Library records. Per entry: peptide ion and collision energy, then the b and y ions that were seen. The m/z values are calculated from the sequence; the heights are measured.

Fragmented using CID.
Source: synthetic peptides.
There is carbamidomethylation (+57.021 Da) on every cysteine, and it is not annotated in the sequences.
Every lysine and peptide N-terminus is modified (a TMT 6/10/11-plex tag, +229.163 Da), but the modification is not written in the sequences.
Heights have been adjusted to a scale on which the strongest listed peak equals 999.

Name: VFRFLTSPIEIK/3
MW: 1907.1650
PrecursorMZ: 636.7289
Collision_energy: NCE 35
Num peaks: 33
316.708 79 b3^2+
329.239 68 b1
376.276 568 y1
390.242 34 b4^2+
414.773 114 y5^2+
446.784 57 b5^2+
458.289 45 y6^2+
476.307 79 b2
489.360 624 y2
497.308 102 b6^2+
508.813 11 y7^2+
540.824 204 b7^2+
565.355 45 y8^2+
589.350 182 b8^2+
618.402 829 y3
645.892 170 b9^2+
710.414 999 b10^2+
716.940 34 y10^2+
731.486 182 y4
766.956 125 b11^2+
779.477 11 b4
790.474 238 y11^2+
828.539 477 y5
892.561 45 b5
915.571 148 y6
993.608 57 b6
1016.619 45 y7
1080.640 102 b7
1129.703 23 y8
1276.771 23 y9
1290.777 34 b9
1419.820 57 b10
1532.904 23 b11

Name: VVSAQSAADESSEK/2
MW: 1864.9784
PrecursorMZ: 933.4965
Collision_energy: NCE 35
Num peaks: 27
329.239 400 b1
376.276 300 y1
428.307 390 b2
497.748 90 y7^2+
505.318 100 y2
515.339 340 b3
586.376 260 b4
592.350 180 y3
679.382 440 y4
714.435 539 b5
801.467 320 b6
808.425 999 y5
872.504 280 b7
923.452 160 y6
943.541 170 b8
994.489 480 y7
1058.568 869 b9
1065.526 380 y8
1152.558 639 y9
1187.611 240 b10
1274.643 80 b11
1280.617 140 y10
1351.654 250 y11
1361.675 40 b12
1438.686 480 y12
1490.717 160 b13
1537.754 430 y13

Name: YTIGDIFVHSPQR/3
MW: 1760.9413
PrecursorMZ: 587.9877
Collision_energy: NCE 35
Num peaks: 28
175.119 60 y1
244.135 10 y4^2+
312.664 240 y5^2+
362.198 120 y6^2+
393.234 120 b1
400.230 270 y3
435.733 140 y7^2+
487.262 769 y4
492.275 539 y8^2+
494.281 60 b2
549.788 140 y9^2+
578.299 390 y10^2+
607.365 100 b3
624.321 999 y5
634.841 30 y11^2+
638.350 320 b9^2+
664.387 80 b4
681.866 270 b10^2+
685.365 10 y12^2+
723.390 330 y6
730.393 60 b11^2+
779.414 989 b5
794.422 150 b12^2+
870.458 120 y7
892.498 490 b6
983.542 10 y8
1039.566 270 b7
1138.635 180 b8

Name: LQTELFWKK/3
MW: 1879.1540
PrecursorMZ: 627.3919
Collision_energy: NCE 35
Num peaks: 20
343.254 276 b1
367.270 69 y2^2+
376.276 448 y1
460.310 379 y3^2+
471.313 241 b2
533.844 482 y4^2+
572.361 103 b3
590.386 999 y5^2+
654.908 207 y6^2+
701.403 482 b4
705.431 551 y7^2+
733.534 310 y2
752.950 620 b8^2+
769.461 896 y8^2+
814.487 344 b5
919.613 207 y3
961.556 276 b6
1066.681 138 y4
1147.635 69 b7
1179.765 69 y5